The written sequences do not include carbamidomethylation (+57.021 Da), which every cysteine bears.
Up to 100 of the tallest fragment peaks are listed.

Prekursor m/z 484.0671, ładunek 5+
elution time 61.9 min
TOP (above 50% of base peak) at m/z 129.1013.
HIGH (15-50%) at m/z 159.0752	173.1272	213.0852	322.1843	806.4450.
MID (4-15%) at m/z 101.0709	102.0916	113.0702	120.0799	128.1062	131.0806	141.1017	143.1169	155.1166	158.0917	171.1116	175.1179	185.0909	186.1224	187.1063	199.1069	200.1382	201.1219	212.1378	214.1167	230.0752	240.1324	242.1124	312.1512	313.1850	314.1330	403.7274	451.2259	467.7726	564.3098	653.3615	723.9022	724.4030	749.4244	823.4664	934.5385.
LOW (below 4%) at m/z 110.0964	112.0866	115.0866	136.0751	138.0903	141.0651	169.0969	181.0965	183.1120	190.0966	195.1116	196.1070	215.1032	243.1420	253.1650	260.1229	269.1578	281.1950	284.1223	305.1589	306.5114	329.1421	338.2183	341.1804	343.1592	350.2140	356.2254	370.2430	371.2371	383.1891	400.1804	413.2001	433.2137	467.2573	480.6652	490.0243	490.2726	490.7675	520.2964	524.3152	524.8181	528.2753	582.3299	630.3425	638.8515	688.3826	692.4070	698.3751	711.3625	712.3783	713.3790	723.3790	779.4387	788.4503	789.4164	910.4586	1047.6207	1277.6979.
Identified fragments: {"175.1179": "y_1+", "322.1843": "y_2+", "451.2259": "y_3+", "564.3098": "y_4+", "692.4070": "y_5+", "749.4244": "y_6+", "806.4450": "y_7+", "403.7274": "y_7++", "934.5385": "y_8+", "467.7726": "y_8++", "1047.6207": "y_9+", "524.3152": "y_9++", "638.8515": "y_11++", "688.3826": "y_12++", "723.9022": "y_13++", "823.4664": "y_15++", "582.3299": "y_16+++", "159.0752": "b_2+", "260.1229": "b_3+", "158.0917": "y_1-NH3+", "305.1589": "y_2-NH3+", "433.2137": "y_3-H2O+", "789.4164": "y_7-NH3+", "630.3425": "y_11-NH3++", "779.4387": "y_14-NH3++", "141.0651": "b_2-H2O+", "242.1124": "b_3-H2O+", "341.1804": "b_4-H2O+", "131.0806": "a_2+", "480.6652": "p-NH3^5", "243.1420": "int KGG", "312.1512": "int PDV", "314.1330": "int TPD", "329.1421": "int VND", "343.1592": "int NDI", "356.2254": "int IKGG", "370.2430": "int VAKA", "371.2371": "int KGGK", "383.1891": "int PDVA", "400.1804": "int AVND", "413.2001": "int VTPD", "112.0866": "imm R-NH3", "120.0799": "imm F", "524.8181": "y_9++ isotope", "724.4030": "y_13++ isotope"}
Leading candidate: TGTVTPDVAKAVNDIKGGKIEFR 99%
Calculated mass: 2415.3122 Da; Error: -5.4 ppm; Share of listed intensity explained: 45%; Bond coverage: 16 of 22; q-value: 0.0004; Source protein: Large ribosomal subunit protein uL1 (rplA, P48950); Protein positions: 142-164

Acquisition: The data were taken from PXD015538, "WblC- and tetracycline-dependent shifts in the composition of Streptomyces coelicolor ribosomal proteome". The sample was sourced from Streptomyces coelicolor A3(2). Recorded for this sample: strain: A3(2); material: 70S ribosome fraction; genotype: wblC deletion mutant; treatment: tetracycline; dose: 0.25 µg/ml; time: 2 h. Protein digestion was performed with trypsin. Fragmentation: HCD; instrument: Q Exactive.